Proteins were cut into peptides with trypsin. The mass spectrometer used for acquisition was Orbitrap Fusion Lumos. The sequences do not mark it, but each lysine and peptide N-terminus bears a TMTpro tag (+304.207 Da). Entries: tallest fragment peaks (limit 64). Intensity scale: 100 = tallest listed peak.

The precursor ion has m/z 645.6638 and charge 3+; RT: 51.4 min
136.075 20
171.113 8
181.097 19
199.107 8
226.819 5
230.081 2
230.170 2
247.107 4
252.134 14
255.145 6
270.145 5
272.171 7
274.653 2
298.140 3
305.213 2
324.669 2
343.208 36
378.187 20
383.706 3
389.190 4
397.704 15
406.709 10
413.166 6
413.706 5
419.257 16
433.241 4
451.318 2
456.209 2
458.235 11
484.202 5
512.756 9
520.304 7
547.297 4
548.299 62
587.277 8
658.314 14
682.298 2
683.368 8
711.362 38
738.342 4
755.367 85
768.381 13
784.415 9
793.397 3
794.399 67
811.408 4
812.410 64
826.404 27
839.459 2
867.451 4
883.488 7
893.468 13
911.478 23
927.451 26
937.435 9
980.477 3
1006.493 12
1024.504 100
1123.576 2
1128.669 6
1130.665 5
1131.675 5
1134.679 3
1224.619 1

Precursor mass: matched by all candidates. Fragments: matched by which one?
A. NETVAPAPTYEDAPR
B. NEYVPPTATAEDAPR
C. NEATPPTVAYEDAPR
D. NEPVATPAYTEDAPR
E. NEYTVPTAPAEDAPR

E, sequence NEYTVPTAPAEDAPR.

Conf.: near certain, 99%
What each peak is: 136.075 (imm(Y)), 171.113 (internal-PT-CO), 181.097 (internal-PT-H2O), 199.107 (internal-PT), 252.134 (internal-PTA-H2O), 255.145 (y2-NH3+), 270.145 (internal-PTA), 272.171 (y2+), 298.140 (internal-PAE), 305.213 (cleaved tag), 343.208 (y3+), 378.187 (y7++), 413.166 (internal-PAED), 413.706 (y8++), 419.257 (b1+), 458.235 (y4+), 484.202 (internal-PAEDA), 512.756 (y10++), 520.304 (a2+), 548.299 (b2+), 587.277 (y5+), 658.314 (y6+), 683.368 (a3+), 711.362 (b3+), 738.342 (y7-NH3+), 755.367 (y7+), 784.415 (a4+), 794.399 (b4-H2O+), 812.410 (b4+), 826.404 (y8+), 883.488 (a5+), 893.468 (b5-H2O+), 911.478 (b5+), 927.451 (y9+), 1006.493 (y10-H2O+), 1024.504 (y10+), 1123.576 (y11+), 1224.619 (y12+)